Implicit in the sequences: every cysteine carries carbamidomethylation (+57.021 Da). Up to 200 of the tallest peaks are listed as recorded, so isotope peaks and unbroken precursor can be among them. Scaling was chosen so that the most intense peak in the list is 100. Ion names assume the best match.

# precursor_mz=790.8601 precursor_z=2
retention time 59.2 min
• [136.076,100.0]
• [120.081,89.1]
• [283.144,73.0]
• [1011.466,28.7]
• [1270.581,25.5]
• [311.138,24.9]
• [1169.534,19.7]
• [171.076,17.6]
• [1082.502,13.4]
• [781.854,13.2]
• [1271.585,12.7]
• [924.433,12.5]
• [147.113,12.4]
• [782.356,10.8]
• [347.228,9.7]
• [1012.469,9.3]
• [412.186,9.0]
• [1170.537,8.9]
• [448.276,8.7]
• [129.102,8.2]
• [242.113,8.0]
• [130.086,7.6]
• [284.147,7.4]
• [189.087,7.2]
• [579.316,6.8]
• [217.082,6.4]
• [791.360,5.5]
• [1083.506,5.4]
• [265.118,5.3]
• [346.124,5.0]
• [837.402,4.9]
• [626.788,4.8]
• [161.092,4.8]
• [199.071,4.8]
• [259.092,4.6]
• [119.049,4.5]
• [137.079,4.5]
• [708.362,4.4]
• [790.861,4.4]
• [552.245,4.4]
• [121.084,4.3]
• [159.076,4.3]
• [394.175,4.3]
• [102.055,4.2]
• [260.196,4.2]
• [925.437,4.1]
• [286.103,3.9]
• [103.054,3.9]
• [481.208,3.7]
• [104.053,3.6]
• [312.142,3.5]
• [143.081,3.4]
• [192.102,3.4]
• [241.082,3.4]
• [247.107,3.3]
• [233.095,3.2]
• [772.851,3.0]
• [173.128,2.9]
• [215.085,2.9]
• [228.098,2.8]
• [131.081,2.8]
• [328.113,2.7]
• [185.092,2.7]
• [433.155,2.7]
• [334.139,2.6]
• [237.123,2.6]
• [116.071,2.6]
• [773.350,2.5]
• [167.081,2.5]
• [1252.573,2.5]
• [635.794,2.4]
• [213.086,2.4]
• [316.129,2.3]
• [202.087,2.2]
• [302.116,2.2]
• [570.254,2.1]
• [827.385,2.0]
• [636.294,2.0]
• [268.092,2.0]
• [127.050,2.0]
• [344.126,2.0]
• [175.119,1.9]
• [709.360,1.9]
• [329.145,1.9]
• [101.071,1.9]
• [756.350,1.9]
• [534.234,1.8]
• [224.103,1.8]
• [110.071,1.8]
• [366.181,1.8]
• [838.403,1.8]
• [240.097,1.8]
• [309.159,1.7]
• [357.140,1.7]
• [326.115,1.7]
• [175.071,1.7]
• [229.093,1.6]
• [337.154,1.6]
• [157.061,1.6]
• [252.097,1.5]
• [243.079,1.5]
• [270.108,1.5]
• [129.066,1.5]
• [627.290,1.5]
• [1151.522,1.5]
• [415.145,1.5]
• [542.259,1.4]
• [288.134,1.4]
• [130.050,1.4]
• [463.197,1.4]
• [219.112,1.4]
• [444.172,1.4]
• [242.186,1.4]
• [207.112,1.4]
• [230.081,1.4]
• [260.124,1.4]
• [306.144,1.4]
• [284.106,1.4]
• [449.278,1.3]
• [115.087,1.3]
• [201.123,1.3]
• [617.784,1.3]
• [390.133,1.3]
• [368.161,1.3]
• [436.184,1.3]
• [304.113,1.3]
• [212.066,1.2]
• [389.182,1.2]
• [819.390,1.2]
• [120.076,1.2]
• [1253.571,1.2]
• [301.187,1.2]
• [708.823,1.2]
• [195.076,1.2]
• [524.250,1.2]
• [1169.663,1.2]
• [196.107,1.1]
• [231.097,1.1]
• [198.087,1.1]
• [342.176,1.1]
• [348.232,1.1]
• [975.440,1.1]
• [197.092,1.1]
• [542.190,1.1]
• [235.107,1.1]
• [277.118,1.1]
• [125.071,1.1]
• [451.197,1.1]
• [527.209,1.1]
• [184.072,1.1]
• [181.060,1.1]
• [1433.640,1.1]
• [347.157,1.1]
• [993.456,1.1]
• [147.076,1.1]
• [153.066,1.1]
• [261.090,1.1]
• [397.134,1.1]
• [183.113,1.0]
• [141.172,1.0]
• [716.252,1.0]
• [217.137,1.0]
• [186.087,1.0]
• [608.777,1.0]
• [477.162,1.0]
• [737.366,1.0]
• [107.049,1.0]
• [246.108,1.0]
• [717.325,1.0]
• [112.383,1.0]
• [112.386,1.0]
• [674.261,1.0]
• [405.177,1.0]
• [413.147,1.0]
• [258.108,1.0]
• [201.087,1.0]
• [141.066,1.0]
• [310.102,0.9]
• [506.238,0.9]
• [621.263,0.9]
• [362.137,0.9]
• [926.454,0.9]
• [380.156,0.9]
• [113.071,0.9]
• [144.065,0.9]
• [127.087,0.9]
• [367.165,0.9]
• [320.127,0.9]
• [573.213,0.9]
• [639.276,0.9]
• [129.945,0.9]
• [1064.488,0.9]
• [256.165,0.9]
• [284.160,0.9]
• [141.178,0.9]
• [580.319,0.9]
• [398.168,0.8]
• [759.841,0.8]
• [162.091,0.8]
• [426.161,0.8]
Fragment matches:
mz,ion
147.113,y1 +K
260.196,y2 +L
347.228,y3 +S
448.276,y4 +T
579.316,y5 +M
708.362,y6 +E
837.402,y7 +E
924.433,y8 +S
1011.466,y9 +S
506.238,y9 2+
1082.502,y10 +A
1169.534,y11 +S
1270.581,y12 +T
635.794,y12 2+
1433.640,y13 +Y
717.325,y13 2+
311.138,b2 +FY
412.186,b3 +T
570.254,b5 +SA
129.102,y1-H2O
130.086,y1-NH3
242.186,y2-H2O
819.390,y7-H2O
993.456,y9-H2O
1064.488,y10-H2O
1151.522,y11-H2O
1252.573,y12-H2O
626.788,y12-H2O 2+
394.175,b3-H2O
481.208,b4-H2O
552.245,b5-H2O
639.276,b6-H2O
283.144,a2
542.259,a5
781.854,prec-H2O 2+
790.861,prec 2+
131.081,int SA-CO
141.066,int SA-H2O
147.076,int SS-CO
157.061,int SS-H2O
159.076,int SA
161.092,int TS-CO
171.076,int TS-H2O
173.128,int SL-CO
175.071,int SS
183.113,int SL-H2O
189.087,int TS
199.071,int SE-H2O
201.123,int SL
215.085,int MT-H2O
217.082,int SE
228.098,int SAS-H2O
231.097,int EE-CO
233.095,int MT
237.123,int YT-CO
241.082,int EE-H2O
242.113,int TSA-H2O
243.079,int EM-H2O
246.108,int SAS
247.107,int YT-H2O
259.092,int EE
260.124,int TSA
261.090,int EM
265.118,int YT
286.103,int SSE-H2O
302.116,int MTS-H2O
304.113,int SSE
320.127,int MTS
328.113,int SEE-H2O
344.126,int EMT-H2O
346.124,int SEE
347.157,int TSAS
362.137,int EMT
390.133,int EEM
433.155,int SSEE
477.162,int SEEM
102.055,immonium E
104.053,immonium M
120.081,immonium F
136.076,immonium Y
121.084,immonium F 13C
137.079,immonium Y 13C
284.147,a2 13C
312.142,b2 13C
348.232,y3 13C
449.278,y4 13C
580.319,y5 13C
627.290,y12-H2O 2+ 13C
636.294,y12 2+ 13C
709.360,y6 13C
782.356,prec-H2O 2+ 13C
791.360,prec 2+ 13C
838.403,y7 13C
925.437,y8 13C
1012.469,y9 13C
1083.506,y10 13C
1170.537,y11 13C
1253.571,y12-H2O 13C
1271.585,y12 13C
Proposed peptides:
* FYTSASSEEMTSLK: 0.99
Chemical formula: C68H105N15O26S | Error: -1.2 ppm | Matched intensity: 83% | Bond coverage: 13 of 13 | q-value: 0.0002 | Taxon: Brugia malayi | Precursor neutral mass: 1579.706 Da | Order taken from the database: none

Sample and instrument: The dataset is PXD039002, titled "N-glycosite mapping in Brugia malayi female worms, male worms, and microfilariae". The specimen is from Brugia malayi. Sample conditions: material: microfilariae; time: microfilariae; treatment: PNGase F deglycosylation in 18O water; extract: total tryptic peptides (no enrichment). Proteolysis was carried out with trypsin. The spectra come from Q Exactive, and fragmentation was by HCD.